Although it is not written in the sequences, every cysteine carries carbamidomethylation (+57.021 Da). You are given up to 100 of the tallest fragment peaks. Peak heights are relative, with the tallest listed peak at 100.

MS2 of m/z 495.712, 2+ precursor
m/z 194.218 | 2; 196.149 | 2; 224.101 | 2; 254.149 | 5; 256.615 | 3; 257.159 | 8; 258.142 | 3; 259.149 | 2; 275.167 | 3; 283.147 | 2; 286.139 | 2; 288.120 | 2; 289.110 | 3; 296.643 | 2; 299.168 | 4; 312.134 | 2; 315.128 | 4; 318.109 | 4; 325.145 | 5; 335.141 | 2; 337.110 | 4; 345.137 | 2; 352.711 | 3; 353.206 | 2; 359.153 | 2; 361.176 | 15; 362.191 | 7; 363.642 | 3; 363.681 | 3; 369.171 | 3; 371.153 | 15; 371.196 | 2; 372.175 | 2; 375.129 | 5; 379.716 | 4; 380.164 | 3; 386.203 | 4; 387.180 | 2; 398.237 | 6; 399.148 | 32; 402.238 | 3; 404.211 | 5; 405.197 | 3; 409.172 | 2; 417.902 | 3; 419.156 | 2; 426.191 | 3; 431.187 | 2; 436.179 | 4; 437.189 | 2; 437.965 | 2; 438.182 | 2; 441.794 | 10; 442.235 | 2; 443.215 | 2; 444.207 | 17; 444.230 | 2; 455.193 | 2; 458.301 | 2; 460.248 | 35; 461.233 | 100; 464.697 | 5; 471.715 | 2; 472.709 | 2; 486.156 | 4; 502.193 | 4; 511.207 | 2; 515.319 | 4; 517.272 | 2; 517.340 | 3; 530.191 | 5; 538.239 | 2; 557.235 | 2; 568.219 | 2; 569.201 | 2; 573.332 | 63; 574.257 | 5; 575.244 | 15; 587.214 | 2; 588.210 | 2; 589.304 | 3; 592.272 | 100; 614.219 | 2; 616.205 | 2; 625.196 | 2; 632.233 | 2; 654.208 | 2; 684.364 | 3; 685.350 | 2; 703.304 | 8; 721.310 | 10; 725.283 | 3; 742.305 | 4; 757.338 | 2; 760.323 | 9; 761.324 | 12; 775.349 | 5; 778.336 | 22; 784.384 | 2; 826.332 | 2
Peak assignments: [(257.16, "y2-H2O"), (258.14, "y2-NH3"), (275.17, "y2"), (288.12, "int TGE"), (296.64, "y5++"), (315.13, "int GEQ"), (318.11, "int GEM"), (371.15, "a4"), (375.13, "int GEMG"), (386.20, "y3-H2O"), (387.18, "y3-NH3"), (399.15, "b4"), (404.21, "y3"), (419.16, "int TGEM"), (431.19, "y8-H2O++"), (443.22, "y4-H2O"), (444.21, "y4-NH3"), (461.23, "y4"), (502.19, "a5"), (530.19, "b5"), (569.20, "b6-H2O"), (574.26, "y5-H2O"), (575.24, "y5-NH3"), (587.21, "b6"), (592.27, "y5"), (703.30, "y6-H2O"), (721.31, "y6"), (760.32, "y7-H2O"), (778.34, "y7")]
Top candidate: [-17.0265]-QTGEMGEQK
Confidence in the match: confident
Next best: none found
PTMs: cyclisation to pyroglutamate on the N-terminus; Molecular formula: C39H63N11O17S; Monoisotopic mass: 989.4124 Da

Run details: The biological material was derived from Mycobacterium phage Bxb1. Conditions of this sample: material: purified phage particles; extract: SDS lysate, S-trap tryptic digest. Protein cleavage by trypsin. The instrument was timsTOF Pro 2.